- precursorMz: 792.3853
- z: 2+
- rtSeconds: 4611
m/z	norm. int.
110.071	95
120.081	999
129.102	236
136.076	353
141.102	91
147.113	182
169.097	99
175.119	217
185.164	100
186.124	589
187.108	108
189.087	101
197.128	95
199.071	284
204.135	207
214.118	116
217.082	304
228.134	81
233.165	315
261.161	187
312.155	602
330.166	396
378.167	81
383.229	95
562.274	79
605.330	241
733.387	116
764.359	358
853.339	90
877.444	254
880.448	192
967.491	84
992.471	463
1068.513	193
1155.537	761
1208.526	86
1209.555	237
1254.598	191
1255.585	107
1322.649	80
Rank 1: ESIVYDIC[Carbamidomethyl]SDVVGK
ID confidence: almost certain
Molecular formula: C68H110N16O25S
Mass error: +0.7 ppm
Bond coverage: 8 of 13
Protein match: Carboxypeptidase (A0A3Q7HWG9)
Location: 327-340
Taxon: Solanum lycopersicum
Residues the ladder does not order: E1-S2, C8-V12
What each peak is: 129.102: y1-H2O, 136.076: immonium Y, 147.113: y1, 186.124: y2-H2O, 187.108: y2-NH3, 189.087: a2, 199.071: b2-H2O, 204.135: y2, 217.082: b2, 312.155: b3-H2O, 330.166: b3, 378.167: VYD internal, 764.359: y7, 877.444: y8, 992.471: y9, 1155.537: y10, 1254.598: y11

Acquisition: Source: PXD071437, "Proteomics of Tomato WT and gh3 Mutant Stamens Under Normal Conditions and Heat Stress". The biological material was derived from Solanum lycopersicum. The sample: strain: Micro-Tom; material: stamens from 10 mm floral buds. The proteins underwent trypsin digestion. Which instrument? Q Exactive.